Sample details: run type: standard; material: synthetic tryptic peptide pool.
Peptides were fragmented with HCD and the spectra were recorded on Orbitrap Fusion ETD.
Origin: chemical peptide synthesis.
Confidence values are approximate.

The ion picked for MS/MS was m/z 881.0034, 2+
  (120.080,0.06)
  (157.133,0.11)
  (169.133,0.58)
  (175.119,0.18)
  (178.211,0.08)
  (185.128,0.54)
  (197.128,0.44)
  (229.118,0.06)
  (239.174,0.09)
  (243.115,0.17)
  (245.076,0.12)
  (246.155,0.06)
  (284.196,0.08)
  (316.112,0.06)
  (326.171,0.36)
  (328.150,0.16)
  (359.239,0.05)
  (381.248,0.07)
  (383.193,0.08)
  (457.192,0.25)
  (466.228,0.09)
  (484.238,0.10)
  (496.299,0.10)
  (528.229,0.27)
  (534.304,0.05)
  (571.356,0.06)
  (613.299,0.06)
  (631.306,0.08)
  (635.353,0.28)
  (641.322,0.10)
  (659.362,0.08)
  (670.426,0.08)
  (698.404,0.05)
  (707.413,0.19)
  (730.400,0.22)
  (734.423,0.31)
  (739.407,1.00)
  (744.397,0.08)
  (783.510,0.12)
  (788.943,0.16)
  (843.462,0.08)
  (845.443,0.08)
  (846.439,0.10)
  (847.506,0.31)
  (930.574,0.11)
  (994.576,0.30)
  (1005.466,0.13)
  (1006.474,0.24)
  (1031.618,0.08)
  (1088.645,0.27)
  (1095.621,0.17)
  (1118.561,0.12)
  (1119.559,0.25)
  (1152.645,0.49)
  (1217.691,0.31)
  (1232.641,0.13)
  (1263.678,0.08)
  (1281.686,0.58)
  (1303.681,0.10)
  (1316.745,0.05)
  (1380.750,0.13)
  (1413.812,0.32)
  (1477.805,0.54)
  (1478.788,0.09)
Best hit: LAVPVEGTFLVTM(ox)LVR (very strong, 99%)
Formula: C81H137N19O22S; Calculated monoisotopic mass: 1759.9906 Da; Error: +0.9 ppm; Matched intensity: 74%; Bond coverage: 12 of 15; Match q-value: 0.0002; Order taken from the database: L1-A2, M13-V15
Identified fragments:
739.407  y13^2
1281.686  y11
169.133  internal-VP-CO
1477.805  y13
185.128  b2
1152.645  y10
197.128  internal-VP
326.171  internal-PVE
1413.812  y13-CH4SO
1217.691  y11-CH4SO
734.423  y6
847.506  y7
994.576  y8
635.353  y5
1088.645  y10-CH4SO
730.400  y13-H2O^2
707.413  y13-CH4SO^2
175.119  y1
1095.621  y9
788.943  y14^2
1380.750  y12
783.510  y7-CH4SO
157.133  a2
930.574  y8-CH4SO
484.238  internal-PVEGT
1478.788  y13 isotope
284.196  b3
670.426  y6-CH4SO
383.193  internal-PVEG
1031.618  y9-CH4SO
631.306  internal-PVEGTF
1263.678  y11-H2O
381.248  b4
571.356  y5-CH4SO
229.118  internal-VE
120.080  F immonium
1316.745  y12-CH4SO
534.304  y4